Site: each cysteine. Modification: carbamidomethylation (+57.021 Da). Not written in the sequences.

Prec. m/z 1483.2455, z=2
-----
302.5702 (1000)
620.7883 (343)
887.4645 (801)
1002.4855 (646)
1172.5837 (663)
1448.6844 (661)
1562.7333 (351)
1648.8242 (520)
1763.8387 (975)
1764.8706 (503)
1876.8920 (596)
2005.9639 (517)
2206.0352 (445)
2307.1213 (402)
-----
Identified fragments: 887.4645 y7, 1002.4855 y8, 1172.5837 y10, 1448.6844 y12, 1648.8242 y14, 1763.8387 y15, 1876.8920 y16, 2005.9639 y17, 2307.1213 y20
First choice: TLSSAAQTSIEIDSLFEGIDFYTSITR - 90%
Modifications: none; Elemental formula: C131H205N31O47; Precursor mass error: +5.4 ppm; Intensity explained: 69%; Bonds covered: 9 of 26; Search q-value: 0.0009; Source protein: Endoplasmic reticulum chaperone BIP (ASPBRDRAFT_54786, A0A1L9UND1); Position in protein: 271-297; Species: Aspergillus brasiliensis

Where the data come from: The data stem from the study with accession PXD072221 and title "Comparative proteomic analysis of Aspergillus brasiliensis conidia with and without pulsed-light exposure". The sample material stems from Aspergillus brasiliensis CBS 101740. Experimental condition: strain: CBS 101740; material: conidia; treatment: pulsed light; dose: 1.24 J/cm2. The peptides result from digestion with trypsin. The peptides were measured on Q Exactive HF.